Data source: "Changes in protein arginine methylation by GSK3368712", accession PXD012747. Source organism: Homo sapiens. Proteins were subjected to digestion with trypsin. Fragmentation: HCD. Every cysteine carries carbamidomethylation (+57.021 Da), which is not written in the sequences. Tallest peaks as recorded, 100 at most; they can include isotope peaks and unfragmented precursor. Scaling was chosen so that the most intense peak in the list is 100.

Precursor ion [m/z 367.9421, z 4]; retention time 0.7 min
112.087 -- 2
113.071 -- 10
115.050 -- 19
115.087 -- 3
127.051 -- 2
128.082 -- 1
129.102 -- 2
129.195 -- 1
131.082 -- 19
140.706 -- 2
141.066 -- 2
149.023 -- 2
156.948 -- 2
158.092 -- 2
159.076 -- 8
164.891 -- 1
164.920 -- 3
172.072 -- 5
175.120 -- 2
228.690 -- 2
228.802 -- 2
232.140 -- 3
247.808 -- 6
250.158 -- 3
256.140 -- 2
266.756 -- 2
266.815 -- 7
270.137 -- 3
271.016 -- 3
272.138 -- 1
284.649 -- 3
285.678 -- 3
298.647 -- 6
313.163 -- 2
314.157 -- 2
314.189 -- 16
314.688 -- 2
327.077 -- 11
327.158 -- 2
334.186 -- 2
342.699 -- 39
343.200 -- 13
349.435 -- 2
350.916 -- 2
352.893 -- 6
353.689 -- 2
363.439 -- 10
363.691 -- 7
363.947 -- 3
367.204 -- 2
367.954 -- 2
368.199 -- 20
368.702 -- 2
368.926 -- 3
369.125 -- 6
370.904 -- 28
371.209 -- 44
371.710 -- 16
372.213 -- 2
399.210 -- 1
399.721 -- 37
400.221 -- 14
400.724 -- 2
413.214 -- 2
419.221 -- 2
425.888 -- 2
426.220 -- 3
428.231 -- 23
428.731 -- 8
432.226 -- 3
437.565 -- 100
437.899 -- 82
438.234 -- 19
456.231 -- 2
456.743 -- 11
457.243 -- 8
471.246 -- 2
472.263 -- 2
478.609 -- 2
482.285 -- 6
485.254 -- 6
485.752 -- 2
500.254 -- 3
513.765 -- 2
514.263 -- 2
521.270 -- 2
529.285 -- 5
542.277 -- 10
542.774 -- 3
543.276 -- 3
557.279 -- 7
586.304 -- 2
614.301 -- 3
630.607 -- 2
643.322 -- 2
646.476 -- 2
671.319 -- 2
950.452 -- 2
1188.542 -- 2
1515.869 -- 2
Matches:
#1 GTGR(+14.02)GGGGGGGGGAPR(+14.02)GR (85%)
Chemical formula: C56H97N27O20
Theoretical neutral mass: 1467.7403 Da
Precursor mass error: -0.7 ppm
Intensity explained: 79%
Bonds covered: 15 of 17
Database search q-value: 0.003
Protein match: Serine/arginine-rich splicing factor 1 (SRSF1, Q07955)
Taxon: Homo sapiens
Neutral mass: 1467.739 Da
Assignments:
112.087 → immonium R-NH3
115.050 → internal GG
131.082 → a2
141.066 → b2-H2O
158.092 → y1-NH3
159.076 → b2
172.072 → internal GGG
175.120 → y1
228.802 → y7 3+
232.140 → y2
247.808 → y8 3+
250.158 → y4 2+
266.815 → y9 3+
270.137 → b7-H2O 2+
285.678 → y5 2+
298.647 → b8-H2O 2+
314.189 → y6 2+
314.688 → y6 2+ isotope
327.158 → b9-H2O 2+
334.186 → y7-NH3 2+
342.699 → y7 2+
343.200 → y7 2+ isotope
353.689 → y17 4+
363.439 → precursor-H2O 4+
363.691 → precursor-NH3 4+
371.209 → y8 2+
371.710 → y8 2+ isotope
372.213 → y8 2+ 2nd isotope
399.721 → y9 2+
400.221 → y9 2+ isotope
400.724 → y9 2+ 2nd isotope
413.214 → b16 3+
428.231 → y10 2+
428.731 → y10 2+ isotope
437.565 → y16 3+
437.899 → y16 3+ isotope
438.234 → y16 3+ 2nd isotope
456.743 → y11 2+
457.243 → y11 2+ isotope
471.246 → y17 3+
472.263 → a6
482.285 → y4-NH3
485.254 → y12 2+
485.752 → y12 2+ isotope
500.254 → b6
513.765 → y13 2+
514.263 → y13 2+ isotope
529.285 → a7
542.277 → y14 2+
542.774 → y14 2+ isotope
543.276 → y14 2+ 2nd isotope
557.279 → b7
586.304 → a8
614.301 → b8
671.319 → b9